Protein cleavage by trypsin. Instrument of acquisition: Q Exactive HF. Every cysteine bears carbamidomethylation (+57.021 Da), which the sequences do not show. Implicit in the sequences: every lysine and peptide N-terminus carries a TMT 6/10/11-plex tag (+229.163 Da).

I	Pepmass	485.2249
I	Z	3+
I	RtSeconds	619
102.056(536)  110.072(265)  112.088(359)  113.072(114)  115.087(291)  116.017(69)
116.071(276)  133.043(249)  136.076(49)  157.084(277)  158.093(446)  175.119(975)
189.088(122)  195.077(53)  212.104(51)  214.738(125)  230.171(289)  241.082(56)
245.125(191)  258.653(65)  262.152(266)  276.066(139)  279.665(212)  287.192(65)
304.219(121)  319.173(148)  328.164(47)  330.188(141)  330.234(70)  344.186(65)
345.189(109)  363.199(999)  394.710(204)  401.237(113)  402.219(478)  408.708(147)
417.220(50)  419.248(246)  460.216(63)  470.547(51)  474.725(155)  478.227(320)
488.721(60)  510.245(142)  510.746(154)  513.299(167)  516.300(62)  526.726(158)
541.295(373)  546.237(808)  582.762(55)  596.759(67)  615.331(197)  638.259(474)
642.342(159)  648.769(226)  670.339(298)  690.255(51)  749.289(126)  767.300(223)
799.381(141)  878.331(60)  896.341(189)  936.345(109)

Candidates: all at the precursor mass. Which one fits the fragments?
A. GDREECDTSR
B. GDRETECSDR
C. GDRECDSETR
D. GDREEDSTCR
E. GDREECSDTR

Option A.

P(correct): 0.99
Annotated peaks:
mz,ion
102.056,imm E
112.088,imm R-NH3
133.043,imm C(cam)
158.093,y1-NH3+
175.119,y1+
189.088,internal-TS
230.171,tag ion
245.125,y2-NH3+
262.152,y2+
276.066,internal-CD
279.665,b3++
287.192,b1+
344.186,b4++
345.189,y3-H2O+
363.199,y3+
402.219,b2+
408.708,b5++
460.216,y4-H2O+
478.227,y4+
488.721,b6++
526.726,y8++
541.295,b3-NH3+
546.237,b7++
596.759,b8++
638.259,y5+
670.339,b4-NH3+
749.289,y6-H2O+
767.300,y6+
799.381,b5-NH3+
878.331,y7-H2O+
896.341,y7+